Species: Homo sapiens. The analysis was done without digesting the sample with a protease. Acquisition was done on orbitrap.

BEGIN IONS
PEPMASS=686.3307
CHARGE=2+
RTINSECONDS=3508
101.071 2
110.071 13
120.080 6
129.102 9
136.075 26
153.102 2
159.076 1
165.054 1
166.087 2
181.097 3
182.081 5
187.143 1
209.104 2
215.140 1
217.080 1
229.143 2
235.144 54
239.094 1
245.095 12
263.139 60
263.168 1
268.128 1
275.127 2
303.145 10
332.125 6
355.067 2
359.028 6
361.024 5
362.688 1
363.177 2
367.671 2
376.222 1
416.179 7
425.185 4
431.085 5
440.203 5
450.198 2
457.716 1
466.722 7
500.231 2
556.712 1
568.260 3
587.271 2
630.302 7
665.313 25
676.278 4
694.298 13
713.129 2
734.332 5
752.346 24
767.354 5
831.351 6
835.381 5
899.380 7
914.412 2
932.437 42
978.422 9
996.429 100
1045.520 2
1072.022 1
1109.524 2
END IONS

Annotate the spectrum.
110.071 [immonium H]; 120.080 [immonium F]; 136.075 [immonium Y]; 166.087 [y1]; 209.104 [int. AH]; 235.144 [a2]; 245.095 [int. PM(ox)]; 263.139 [b2]; 275.127 [int. HH]; 303.145 [y2]; 332.125 [int. PM(ox)S]; 363.177 [int. PGAH]; 367.671 [y7-H2O^2]; 376.222 [b3]; 440.203 [y3]; 450.198 [y8^2]; 568.260 [y5]; 665.313 [y6]; 734.332 [y7-H2O]; 752.346 [y7]; 835.381 [y8-CH4SO]; 899.380 [y8]; 932.437 [y9-CH4SO]; 978.422 [y9-H2O]; 996.429 [y9]; 1045.520 [y10-CH4SO]; 1109.524 [y10]

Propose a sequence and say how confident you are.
{"VYIPM(ox)SPGAHHF": 0.99}